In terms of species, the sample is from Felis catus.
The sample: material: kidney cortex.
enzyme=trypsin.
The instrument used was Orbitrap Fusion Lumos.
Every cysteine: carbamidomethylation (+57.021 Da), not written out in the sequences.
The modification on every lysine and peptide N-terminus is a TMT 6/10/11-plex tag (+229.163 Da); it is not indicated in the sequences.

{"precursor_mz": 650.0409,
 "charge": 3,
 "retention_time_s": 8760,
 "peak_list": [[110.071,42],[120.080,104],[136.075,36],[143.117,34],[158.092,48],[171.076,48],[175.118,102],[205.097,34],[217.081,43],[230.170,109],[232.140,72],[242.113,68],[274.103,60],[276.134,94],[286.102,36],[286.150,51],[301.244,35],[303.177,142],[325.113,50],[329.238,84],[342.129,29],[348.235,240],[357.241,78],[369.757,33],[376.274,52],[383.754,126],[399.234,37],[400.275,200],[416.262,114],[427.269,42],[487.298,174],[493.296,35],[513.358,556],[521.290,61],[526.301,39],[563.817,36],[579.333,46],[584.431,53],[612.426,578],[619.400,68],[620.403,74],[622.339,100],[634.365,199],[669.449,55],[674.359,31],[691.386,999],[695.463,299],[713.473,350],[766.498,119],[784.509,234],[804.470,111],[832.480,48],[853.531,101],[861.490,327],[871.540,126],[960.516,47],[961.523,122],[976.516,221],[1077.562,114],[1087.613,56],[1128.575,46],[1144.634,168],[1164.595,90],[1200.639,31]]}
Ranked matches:
#1 VALVTASTDGIGFAIAGR (near certain)
Modifications: only the fixed ones; Molecular formula: C84[13C]4H147N22[15N]O26; Precursor error: +0.8 ppm; Share of listed intensity explained: 78%; Residues whose order the peaks leave open: none
Fragment matches: y7 (691.386); b4 (612.426); b3 (513.358); b5 (713.473); y9 (861.490); b5-18 (695.463); b6 (784.509); y10 (976.516); b2 (400.275); y6 (634.365); y5 (487.298); b10 (1144.634); y3 (303.177); b7 (871.540); b6-18 (766.498); y11 (1077.562); y4 (416.262); y8 (804.470); whole tag (230.170); Imm-F (120.080); y1 (175.118); b7-18 (853.531); int(GFA) (276.134); y12 (1164.595); b1 (329.238); y2 (232.140); int(TDG) (274.103); b9 (1087.613); a4 (584.431); y3-17 (286.150); y1-17 (158.092); int(TD) (217.081); y4-17 (399.234); a1 (301.244); int(GF) (205.097); y7-17 (674.359)